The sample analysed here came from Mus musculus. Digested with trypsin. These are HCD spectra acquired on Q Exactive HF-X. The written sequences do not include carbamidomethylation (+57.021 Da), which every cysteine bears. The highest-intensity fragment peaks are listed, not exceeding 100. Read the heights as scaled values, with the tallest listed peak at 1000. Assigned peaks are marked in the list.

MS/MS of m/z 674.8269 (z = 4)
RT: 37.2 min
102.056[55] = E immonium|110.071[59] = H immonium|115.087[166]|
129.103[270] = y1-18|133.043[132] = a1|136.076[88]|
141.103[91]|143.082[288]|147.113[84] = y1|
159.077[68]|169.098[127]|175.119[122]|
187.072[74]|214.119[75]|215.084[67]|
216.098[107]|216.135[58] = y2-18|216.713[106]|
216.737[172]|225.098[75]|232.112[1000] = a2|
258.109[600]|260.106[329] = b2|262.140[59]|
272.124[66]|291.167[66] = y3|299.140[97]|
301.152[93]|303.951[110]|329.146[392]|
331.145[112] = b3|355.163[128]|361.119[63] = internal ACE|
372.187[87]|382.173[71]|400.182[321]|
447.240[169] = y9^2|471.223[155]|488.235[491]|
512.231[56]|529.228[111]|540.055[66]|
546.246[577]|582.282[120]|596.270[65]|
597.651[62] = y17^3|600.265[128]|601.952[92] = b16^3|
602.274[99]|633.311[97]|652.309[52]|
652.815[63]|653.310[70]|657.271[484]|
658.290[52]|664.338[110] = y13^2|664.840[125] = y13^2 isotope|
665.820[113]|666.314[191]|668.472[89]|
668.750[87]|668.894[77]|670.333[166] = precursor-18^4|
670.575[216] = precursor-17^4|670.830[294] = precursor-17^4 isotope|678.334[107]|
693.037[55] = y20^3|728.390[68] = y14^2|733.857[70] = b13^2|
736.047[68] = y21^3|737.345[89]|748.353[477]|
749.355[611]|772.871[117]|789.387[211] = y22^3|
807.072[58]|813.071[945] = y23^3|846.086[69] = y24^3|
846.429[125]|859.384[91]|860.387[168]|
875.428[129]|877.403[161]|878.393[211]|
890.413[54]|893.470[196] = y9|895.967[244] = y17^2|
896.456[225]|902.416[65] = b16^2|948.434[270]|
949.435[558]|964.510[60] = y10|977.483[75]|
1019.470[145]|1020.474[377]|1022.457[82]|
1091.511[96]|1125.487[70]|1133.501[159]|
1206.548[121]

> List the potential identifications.
CVACEASKPTHKPHEAPSAFTVGSK
How sure: 99%
Another precursor seems to contribute: AADAAAEPYPEDK, 2+, precursor 674.31. Ions: b2 143.082, b3 258.109, y2 262.140, b4 329.146, b5 400.182, b6 471.223, y4 488.235, b7 600.265, y6 748.353, y8 948.434, y9 1019.470